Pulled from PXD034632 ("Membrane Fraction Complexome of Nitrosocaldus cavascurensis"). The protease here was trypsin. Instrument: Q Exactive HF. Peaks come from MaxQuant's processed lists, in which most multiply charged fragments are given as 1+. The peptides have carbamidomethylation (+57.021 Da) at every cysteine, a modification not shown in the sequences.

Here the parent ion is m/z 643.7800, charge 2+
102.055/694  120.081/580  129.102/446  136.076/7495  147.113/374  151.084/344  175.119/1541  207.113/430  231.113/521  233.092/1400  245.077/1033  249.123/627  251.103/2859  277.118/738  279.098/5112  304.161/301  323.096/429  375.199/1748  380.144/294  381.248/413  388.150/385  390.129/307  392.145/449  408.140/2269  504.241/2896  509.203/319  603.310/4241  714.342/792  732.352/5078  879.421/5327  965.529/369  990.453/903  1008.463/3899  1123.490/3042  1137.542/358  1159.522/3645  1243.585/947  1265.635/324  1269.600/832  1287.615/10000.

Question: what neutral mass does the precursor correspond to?
1285.545 Da, the result of (m/z minus 1.00728) times 2.

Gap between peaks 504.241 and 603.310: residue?
The peaks are 99.069 apart, matching valine (V) with residue mass 99.068.

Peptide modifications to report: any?
None to report.

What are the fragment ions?
m/z 175.119: y1 +R
m/z 304.161: y2 +E
m/z 375.199: y3 +A
m/z 504.241: y4 +E
m/z 603.310: y5 +V
m/z 732.352: y6 +E
m/z 879.421: y7 +F
m/z 1008.463: y8 +E
m/z 1123.490: y9 +D
m/z 279.098: b2 +YD
m/z 408.140: b3 +E
m/z 714.342: y6-H2O
m/z 990.453: y8-H2O
m/z 390.129: b3-H2O
m/z 251.103: a2
m/z 380.144: a3
m/z 245.077: DE internal
m/z 249.123: EF-CO internal
m/z 277.118: EF internal
m/z 392.145: DEF internal
m/z 102.055: imm E
m/z 120.081: imm F
m/z 136.076: imm Y

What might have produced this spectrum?
YDEFEVEAER
Posterior probability: 0.99

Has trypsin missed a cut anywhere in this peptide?
None were missed.

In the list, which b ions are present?
b2 and b3.

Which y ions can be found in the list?
y1, y2, y3, y4, y5, y6, y7, y8 and y9.